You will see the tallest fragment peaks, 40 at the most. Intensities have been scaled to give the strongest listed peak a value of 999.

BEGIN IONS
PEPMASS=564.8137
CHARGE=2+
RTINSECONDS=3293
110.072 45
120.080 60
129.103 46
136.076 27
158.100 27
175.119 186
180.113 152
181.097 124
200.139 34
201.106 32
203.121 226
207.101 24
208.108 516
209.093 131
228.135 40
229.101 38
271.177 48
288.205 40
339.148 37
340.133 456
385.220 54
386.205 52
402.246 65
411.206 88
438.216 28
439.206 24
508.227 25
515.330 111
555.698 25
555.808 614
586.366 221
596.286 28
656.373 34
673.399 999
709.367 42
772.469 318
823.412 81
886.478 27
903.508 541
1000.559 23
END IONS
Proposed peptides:
* QPMVSALNIR 0.99
Modifications: none
Molecular formula: C48H85N15O14S
Calculated monoisotopic mass: 1127.6121 Da
Precursor mass error: +0.6 ppm
Share of listed intensity explained: 85%
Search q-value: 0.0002
From protein: Uromodulin (UMOD, P07911)
Position in protein: 440-449
Species: Homo sapiens
Precursor neutral mass: 1127.613 Da
Termini: one end was not made by the enzyme
Order taken from the database: none
Labelled peaks:
  175.119 y1
  200.139 int LN-CO
  201.106 int PM-CO
  208.108 b2-H2O
  209.093 b2-NH3
  228.135 int LN
  229.101 int PM
  271.177 y2-NH3
  288.205 y2
  339.148 b3-H2O
  340.133 b3-NH3
  385.220 y3-NH3
  386.205 int SALN
  402.246 y3
  438.216 b4-H2O
  439.206 b4-NH3
  515.330 y4
  555.808 prec-H2O^2
  586.366 y5
  596.286 b6-H2O
  656.373 y6-NH3
  673.399 y6
  709.367 b7-H2O
  772.469 y7
  823.412 b8-H2O
  886.478 y8-NH3
  903.508 y8
  1000.559 y9

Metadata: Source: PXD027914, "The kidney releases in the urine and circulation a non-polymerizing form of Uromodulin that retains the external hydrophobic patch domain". Organism: Homo sapiens. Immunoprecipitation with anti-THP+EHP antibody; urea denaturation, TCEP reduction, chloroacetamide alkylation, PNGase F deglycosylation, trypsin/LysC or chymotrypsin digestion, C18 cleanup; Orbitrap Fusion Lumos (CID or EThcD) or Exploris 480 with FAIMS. The protease used was trypsin. Fragmentation was done with HCD.